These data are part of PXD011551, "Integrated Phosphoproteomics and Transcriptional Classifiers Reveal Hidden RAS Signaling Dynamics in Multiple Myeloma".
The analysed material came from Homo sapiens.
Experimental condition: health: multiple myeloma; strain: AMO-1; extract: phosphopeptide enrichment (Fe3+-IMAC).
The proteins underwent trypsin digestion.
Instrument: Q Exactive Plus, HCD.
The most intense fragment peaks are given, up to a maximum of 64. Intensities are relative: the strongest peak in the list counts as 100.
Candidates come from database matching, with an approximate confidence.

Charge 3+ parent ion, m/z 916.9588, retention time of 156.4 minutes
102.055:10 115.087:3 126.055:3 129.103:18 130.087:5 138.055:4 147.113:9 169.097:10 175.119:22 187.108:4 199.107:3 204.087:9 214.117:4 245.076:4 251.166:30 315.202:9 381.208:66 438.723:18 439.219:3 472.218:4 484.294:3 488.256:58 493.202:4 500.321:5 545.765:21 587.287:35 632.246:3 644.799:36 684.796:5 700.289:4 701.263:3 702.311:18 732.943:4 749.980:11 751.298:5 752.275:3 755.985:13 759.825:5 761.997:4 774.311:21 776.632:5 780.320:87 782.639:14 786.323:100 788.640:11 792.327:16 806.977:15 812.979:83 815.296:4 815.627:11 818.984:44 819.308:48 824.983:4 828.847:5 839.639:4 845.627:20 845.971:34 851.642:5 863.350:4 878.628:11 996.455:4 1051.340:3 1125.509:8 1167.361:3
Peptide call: EEGRC(cam)S(ph)S(ph)S(ph)DDDT(ph)DVDMEGLRR
Estimated confidence: very high
Formula: C91H153N31O55P4S2
Precursor mass error: +0.9 ppm
Matched intensity: 32%
Bonds covered: 9 of 20
Protein: Pre-B-cell leukemia transcription factor-interacting protein 1 (PBXIP1, Q96AQ6)
Species: Homo sapiens
Observed mass: 2747.855 Da
Identified fragments:
* 102.055 = a1
* 175.119 = y1
* 251.166 = y4 2+
* 381.208 = y6 2+
* 438.723 = y7 2+
* 472.218 = b4
* 484.294 = y4-NH3
* 488.256 = y8 2+
* 545.765 = y9 2+
* 587.287 = y10-H3PO4 2+
* 632.246 = b5
* 644.799 = y11-H3PO4 2+
* 701.263 = b6-H3PO4
* 702.311 = y12-H3PO4 2+
* 751.298 = y12 2+
* 759.825 = y13-H3PO4 2+